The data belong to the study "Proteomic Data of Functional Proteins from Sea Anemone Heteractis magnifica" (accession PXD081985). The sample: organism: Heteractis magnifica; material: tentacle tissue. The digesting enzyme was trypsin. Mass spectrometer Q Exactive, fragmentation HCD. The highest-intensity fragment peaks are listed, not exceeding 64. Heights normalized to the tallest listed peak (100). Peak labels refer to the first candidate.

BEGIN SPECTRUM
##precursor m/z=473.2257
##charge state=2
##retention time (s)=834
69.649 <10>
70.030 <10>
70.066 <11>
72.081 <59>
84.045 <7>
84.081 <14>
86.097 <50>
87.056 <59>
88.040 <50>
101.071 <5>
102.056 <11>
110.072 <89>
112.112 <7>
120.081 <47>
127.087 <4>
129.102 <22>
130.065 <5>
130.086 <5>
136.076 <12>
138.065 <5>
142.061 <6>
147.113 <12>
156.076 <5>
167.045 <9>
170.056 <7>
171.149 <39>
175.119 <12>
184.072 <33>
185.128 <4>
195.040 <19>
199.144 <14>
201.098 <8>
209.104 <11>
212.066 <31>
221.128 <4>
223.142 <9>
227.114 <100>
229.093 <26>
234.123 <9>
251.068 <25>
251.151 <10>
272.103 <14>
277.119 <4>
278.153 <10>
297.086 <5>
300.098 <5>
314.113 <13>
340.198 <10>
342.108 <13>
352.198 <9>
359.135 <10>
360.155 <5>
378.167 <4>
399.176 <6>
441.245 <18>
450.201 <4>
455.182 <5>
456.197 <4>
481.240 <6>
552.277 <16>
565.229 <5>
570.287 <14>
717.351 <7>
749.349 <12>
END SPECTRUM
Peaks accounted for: y2 227.114 | y3 340.198 | y4 441.245 | y4++ 221.128 | y5 570.287 | y6 717.351 | b2 229.093 | y2-H2O 209.104 | y5-H2O 552.277 | b2-NH3 212.066 | b3-NH3 359.135 | a1 87.056 | a2 201.098 | int(LH) 251.151 | int(FE) 277.119 | int(TLH) 352.198 | int(FET-H2O) 360.155 | int(FET) 378.167 | int(ETLH) 481.240 | imm. E-H2O 84.045 | imm. L/I 86.097 | imm. E 102.056 | imm. H 110.072 | imm. F 120.081
Proposed sequence: NNFETLHA (confidence 0.99)
Cleavages seen: 5 of 7; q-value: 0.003; Neutral mass: 944.437 Da; Specificity: one end was not made by the enzyme